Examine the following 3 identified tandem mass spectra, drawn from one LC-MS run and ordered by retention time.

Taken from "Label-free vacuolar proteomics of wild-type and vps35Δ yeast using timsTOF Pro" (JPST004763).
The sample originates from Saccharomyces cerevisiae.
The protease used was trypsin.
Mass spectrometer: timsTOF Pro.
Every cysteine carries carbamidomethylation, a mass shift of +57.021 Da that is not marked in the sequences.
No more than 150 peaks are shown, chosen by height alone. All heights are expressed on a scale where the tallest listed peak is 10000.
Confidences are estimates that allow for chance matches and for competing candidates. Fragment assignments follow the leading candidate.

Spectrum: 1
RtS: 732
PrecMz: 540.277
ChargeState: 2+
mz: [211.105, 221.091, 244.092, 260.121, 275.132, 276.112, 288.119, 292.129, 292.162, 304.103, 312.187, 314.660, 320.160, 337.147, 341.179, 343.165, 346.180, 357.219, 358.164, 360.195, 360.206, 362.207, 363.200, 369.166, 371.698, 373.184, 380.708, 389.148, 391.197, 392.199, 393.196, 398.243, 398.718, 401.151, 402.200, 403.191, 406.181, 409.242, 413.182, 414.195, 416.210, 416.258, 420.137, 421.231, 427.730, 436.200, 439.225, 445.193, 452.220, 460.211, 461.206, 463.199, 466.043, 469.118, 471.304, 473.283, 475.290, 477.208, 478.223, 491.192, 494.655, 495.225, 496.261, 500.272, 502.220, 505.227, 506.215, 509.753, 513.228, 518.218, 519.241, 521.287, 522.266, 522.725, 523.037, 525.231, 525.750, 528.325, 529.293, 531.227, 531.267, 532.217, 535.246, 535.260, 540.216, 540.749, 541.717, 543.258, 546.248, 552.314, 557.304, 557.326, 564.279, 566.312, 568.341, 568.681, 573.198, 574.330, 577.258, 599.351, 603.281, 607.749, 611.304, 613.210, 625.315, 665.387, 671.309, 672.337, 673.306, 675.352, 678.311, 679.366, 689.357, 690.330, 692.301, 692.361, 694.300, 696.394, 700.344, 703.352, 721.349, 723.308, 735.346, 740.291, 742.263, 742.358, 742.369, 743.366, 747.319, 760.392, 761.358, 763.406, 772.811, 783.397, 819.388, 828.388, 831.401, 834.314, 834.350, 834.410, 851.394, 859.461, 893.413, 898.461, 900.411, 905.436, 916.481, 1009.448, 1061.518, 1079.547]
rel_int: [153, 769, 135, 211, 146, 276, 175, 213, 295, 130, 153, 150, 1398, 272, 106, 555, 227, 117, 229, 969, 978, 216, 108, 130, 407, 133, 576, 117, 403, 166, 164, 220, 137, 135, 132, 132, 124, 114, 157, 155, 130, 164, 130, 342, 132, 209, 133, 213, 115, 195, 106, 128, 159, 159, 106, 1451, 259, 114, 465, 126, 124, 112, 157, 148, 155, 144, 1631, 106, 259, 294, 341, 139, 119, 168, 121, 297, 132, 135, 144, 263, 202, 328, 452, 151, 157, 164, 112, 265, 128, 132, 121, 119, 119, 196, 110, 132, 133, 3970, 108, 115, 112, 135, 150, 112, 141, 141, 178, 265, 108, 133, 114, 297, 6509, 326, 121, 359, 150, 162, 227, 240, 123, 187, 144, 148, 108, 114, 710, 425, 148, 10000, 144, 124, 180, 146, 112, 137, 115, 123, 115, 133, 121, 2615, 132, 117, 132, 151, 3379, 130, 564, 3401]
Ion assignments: y3 +GQR = 360.195, y4 +L = 473.283, y5 +T = 574.330, y6 +D = 689.357, y7 +A = 760.392, y8 +V = 859.461, y9 +G = 916.481, b2 +YG = 221.091, b3 +V = 320.160, b4 +A = 391.197, b9 = 905.436, y5-NH3 = 557.304, y6-NH3 = 672.337, y7-H2O²⁺ = 371.698, y8-H2O²⁺ = 421.231, b4-H2O = 373.184, a3 = 292.162, a4 = 363.200, parent-H2O²⁺ = 531.267, parent = 1079.547, int ADT = 288.119, b4+i = 392.199
Putative peptide: YGVADTLGQR, probability 0.99
Chemical formula: C46H74N14O16
Intensity explained: 60%
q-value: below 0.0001
Source protein: Adenylate cyclase (CYR1, P08678)
Position in protein: 1358-1367

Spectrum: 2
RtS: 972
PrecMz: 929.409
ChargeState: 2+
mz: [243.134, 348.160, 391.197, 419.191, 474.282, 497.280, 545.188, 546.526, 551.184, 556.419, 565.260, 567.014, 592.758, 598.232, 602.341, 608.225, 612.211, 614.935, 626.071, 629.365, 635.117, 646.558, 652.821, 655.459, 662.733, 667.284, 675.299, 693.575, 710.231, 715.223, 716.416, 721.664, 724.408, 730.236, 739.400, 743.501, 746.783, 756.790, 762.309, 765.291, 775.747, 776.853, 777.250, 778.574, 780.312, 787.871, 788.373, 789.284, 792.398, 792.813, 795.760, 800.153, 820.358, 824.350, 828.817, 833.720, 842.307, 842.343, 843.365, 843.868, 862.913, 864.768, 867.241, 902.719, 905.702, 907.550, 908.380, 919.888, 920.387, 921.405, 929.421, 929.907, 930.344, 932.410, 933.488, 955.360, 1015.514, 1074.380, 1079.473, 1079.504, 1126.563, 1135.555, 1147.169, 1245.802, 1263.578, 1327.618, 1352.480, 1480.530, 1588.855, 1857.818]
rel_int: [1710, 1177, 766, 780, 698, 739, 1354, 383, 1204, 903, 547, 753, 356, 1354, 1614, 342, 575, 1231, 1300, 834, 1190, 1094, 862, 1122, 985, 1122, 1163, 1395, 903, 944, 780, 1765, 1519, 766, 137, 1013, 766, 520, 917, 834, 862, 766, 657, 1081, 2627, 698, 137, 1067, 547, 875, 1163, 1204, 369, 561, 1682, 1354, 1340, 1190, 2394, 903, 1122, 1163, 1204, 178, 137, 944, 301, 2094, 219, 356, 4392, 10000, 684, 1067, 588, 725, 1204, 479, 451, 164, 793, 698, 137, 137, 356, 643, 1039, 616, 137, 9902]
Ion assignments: y3 +WLR = 474.282, y4 +Q = 602.341, y13²⁺ = 843.365, b7 = 780.312, b4-H2O = 419.191, b7-H2O = 762.309, parent = 1857.818, y13²⁺+i = 843.868
Putative peptide: TATYNDNMSEEQWLR, probability 0.90
Chemical formula: C78H116N22O29S
Intensity explained: 19%
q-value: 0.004
Source protein: Transcription regulatory protein SNF2 (SNF2, P22082)
Position in protein: 1356-1370

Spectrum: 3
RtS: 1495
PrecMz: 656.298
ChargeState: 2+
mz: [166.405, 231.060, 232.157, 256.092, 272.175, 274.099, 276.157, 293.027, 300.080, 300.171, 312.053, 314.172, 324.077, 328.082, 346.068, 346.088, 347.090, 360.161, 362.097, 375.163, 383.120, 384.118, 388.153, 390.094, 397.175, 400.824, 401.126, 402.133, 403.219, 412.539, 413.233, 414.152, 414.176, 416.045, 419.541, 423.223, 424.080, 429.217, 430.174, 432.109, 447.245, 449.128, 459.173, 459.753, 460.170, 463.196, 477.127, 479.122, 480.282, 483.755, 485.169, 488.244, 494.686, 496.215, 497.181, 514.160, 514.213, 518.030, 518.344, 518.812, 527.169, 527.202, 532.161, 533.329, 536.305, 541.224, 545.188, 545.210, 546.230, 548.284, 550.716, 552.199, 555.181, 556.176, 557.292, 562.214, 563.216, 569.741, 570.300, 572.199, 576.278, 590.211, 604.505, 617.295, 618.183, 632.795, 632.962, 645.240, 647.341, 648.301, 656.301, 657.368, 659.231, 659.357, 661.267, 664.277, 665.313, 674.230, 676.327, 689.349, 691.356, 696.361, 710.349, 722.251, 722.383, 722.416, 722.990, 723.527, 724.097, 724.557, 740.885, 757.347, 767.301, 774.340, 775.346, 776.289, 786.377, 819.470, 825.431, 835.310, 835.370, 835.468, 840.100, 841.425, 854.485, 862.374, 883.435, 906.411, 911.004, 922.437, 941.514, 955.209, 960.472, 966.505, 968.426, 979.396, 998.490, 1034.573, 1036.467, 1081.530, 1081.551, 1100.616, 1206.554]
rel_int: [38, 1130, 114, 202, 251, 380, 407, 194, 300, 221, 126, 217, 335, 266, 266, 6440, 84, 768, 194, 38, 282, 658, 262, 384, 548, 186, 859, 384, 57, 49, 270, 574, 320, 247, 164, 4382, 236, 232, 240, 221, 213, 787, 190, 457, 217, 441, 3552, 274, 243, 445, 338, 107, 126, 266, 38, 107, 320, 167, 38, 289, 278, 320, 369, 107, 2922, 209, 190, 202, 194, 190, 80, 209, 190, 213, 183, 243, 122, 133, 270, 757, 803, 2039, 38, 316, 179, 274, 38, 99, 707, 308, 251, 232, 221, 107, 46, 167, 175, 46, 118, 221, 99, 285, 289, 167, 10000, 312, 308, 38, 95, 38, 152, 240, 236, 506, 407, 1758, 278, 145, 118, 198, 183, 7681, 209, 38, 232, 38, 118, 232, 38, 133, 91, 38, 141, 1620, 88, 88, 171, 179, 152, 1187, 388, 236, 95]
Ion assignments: y2 +EK = 276.157, y3 +F = 423.223, y4 +I = 536.305, y5 +W = 722.383, y6 +L = 835.468, y7 +M = 966.505, y7²⁺ = 483.755, y8 +D = 1081.530, b2 +DD = 231.060, b3 +D = 346.088, b4 +M = 477.127, b5 +L = 590.211, b6 +W = 776.289, b5-H2O = 572.199, a4 = 449.128, a5 = 562.214, parent²⁺ = 656.301, int LW-CO = 272.175, int LW = 300.171, int WIFE = 576.278, b3+i = 347.090, a5+i = 563.216
Putative peptide: DDDMLWIFEK, probability 0.99
Chemical formula: C60H86N12O19S
Intensity explained: 64%
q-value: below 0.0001
Source protein: DNA-binding protein REB1 (REB1, P21538)
Position in protein: 730-739